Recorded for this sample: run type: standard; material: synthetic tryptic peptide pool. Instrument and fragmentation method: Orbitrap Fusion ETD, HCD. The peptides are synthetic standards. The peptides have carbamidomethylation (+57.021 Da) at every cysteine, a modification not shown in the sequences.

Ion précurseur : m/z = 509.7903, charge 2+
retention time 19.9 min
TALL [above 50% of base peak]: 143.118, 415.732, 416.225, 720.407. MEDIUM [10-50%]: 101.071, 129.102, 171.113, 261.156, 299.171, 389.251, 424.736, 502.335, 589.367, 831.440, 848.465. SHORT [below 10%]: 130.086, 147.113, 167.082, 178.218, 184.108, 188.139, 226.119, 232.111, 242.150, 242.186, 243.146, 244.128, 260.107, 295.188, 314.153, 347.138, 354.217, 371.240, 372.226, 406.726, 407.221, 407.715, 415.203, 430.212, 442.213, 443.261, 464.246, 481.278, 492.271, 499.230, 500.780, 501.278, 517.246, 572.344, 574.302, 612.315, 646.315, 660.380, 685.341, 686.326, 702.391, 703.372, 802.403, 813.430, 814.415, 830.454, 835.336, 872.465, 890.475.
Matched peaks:
147.113,y1 +K
261.156,y2 +N
389.251,y3 +K
502.335,y4 +I
589.367,y5 +S
295.188,y5++
720.407,y6 +M
848.465,y7 +Q
424.736,y7++
481.278,y8++ +I
171.113,b2 +GI
299.171,b3 +Q
430.212,b4 +M
517.246,b5 +S
872.465,b8 +IKN
129.102,y1-H2O
130.086,y1-NH3
243.146,y2-H2O
244.128,y2-NH3
371.240,y3-H2O
372.226,y3-NH3
572.344,y5-NH3
702.391,y6-H2O
830.454,y7-H2O
831.440,y7-NH3
415.732,y7-H2O++
416.225,y7-NH3++
499.230,b5-H2O
612.315,b6-H2O
143.118,a2
500.780,prec-H2O++
501.278,prec-NH3++
232.111,internal QM-CO
242.150,internal IQ
242.186,internal IK
260.107,internal QM
347.138,internal QMS
443.261,internal SIKN
101.071,imm(Q)
Match: GIQMSIKNK (99%)
Modifications: none
Precursor error: +1.9 ppm
Cleavages seen: 8 of 8